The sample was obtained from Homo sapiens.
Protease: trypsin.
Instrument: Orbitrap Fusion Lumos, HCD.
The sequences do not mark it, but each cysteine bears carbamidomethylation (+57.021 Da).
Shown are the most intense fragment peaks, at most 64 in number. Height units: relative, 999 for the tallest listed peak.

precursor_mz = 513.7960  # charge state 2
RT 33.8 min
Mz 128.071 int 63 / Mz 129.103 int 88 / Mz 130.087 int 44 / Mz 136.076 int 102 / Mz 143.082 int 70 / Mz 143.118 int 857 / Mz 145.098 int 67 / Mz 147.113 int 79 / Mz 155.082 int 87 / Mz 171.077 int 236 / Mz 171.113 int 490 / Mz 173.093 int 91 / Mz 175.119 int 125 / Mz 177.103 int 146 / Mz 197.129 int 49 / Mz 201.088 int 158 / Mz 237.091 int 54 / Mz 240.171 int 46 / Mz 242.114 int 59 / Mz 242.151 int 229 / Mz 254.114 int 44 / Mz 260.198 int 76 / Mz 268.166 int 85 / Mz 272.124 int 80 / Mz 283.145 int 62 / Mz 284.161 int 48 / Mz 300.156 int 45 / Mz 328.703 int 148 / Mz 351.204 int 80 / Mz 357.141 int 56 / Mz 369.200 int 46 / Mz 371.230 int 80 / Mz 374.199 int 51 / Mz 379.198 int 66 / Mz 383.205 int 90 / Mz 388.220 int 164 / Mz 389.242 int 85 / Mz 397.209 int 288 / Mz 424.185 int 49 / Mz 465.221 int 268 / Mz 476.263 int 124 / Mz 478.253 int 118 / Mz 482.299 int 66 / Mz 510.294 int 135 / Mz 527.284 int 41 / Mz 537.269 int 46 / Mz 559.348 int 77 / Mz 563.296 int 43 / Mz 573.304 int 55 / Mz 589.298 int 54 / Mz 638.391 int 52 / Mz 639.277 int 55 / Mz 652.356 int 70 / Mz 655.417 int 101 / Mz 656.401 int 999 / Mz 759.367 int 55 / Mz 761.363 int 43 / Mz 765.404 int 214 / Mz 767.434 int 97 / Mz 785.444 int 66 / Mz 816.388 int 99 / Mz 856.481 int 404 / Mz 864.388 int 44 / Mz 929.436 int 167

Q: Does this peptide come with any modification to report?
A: Modified: yes (deamidation on Q4 and deamidation on Q8).

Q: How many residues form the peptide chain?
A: Number of residues: 10.

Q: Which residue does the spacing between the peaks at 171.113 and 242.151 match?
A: The interval measures 71.038 and matches alanine (A), residue mass 71.037.

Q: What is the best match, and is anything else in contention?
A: {"AVAQ(+0.98)PGLQ(+0.98)LK": "very strong"}

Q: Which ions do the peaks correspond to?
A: y1-18 = 129.103, y1-17 = 130.087, a2 = 143.118, y1 = 147.113, internal-PG = 155.082, b2 = 171.113, internal-AQ(+0.98)-28 = 173.093, internal-AQ(+0.98) = 201.088, b3 = 242.151, y2 = 260.198, internal-PGL = 268.166, internal-VAQ(+0.98) = 300.156, y6(2+) = 328.703, y3-18 = 371.230, y3 = 389.242, internal-VAQ(+0.98)P = 397.209, internal-PGLQ(+0.98)L = 510.294, y5 = 559.348, y6 = 656.401, y7 = 785.444, y8 = 856.481

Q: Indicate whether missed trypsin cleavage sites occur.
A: No, none.

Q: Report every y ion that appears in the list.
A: y1, y2, y3, y5, y6, y7 and y8.